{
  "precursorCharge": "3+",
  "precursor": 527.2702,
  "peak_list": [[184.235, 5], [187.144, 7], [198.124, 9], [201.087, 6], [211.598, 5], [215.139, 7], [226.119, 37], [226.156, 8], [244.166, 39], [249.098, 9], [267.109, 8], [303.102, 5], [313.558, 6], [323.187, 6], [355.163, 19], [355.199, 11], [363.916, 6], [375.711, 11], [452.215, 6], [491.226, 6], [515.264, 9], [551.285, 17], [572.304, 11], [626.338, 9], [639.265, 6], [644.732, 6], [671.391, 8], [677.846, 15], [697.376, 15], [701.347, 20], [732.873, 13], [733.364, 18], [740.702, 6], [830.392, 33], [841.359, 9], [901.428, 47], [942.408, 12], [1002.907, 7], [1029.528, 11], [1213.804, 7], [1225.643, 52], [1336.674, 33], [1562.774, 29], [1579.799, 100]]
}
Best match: PQEPVKAEEAEQPK (prob. 99%)
Mods: none
Theoretical neutral mass: 1578.7890 Da
Mass error: -0.1 ppm
From protein: Actin-binding protein (ABP1, P15891)
Measured neutral mass: 1578.789 Da
Order not shown by the fragments: P1-Q2, A10-Q12, P13-K14
Fragment matches:
1579.80 precursor
1225.64 y_11
901.43 y_8
244.17 y_2
226.12 b_2
1336.67 y_12-H2O
830.39 y_7
701.35 y_6
355.16 b_3
733.36 y_13-NH3++
551.29 b_5
677.85 y_12++
732.87 y_13-H2O++
375.71 b_7++
572.30 y_5
1029.53 y_9
355.20 y_3-NH3
515.26 y_9++
198.12 a_2
226.16 y_2-H2O
201.09 internal AE
452.22 b_4

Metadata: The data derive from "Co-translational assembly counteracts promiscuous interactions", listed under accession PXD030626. The sample under study is from Saccharomyces cerevisiae. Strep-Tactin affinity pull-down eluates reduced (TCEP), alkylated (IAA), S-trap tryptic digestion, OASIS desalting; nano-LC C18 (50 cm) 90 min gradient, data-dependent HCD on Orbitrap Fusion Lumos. Sample conditions: material: affinity pull-down eluate. enzyme=trypsin. Data acquired on Orbitrap Fusion Lumos. Processing: isotope clusters collapsed and converted to charge 1; other peaks left as measured.